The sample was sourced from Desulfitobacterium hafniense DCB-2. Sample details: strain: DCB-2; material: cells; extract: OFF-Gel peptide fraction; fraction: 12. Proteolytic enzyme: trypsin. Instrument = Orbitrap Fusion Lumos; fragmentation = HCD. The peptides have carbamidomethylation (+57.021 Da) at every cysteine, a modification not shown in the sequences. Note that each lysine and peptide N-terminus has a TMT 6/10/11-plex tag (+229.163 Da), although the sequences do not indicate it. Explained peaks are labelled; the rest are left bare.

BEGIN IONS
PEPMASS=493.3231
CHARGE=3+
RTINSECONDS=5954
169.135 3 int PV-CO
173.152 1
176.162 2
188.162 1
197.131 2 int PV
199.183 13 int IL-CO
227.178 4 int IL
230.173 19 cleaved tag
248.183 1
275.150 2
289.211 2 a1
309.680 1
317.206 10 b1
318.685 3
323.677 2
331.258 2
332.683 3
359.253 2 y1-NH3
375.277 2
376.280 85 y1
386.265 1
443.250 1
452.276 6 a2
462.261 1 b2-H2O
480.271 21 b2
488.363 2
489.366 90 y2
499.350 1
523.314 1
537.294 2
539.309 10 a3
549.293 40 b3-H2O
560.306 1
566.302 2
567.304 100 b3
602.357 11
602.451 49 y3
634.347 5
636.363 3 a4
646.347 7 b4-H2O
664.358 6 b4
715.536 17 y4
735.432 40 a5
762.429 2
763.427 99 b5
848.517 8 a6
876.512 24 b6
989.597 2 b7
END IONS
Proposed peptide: SYSPVILIK, probability 99%
Modifications: only the fixed ones
Formula: C65[13C]8H122N12[15N]2O17
Error: +10.4 ppm
Taxon: Desulfitobacterium hafniense
Neutral mass: 1476.947 Da
Order taken from the database: none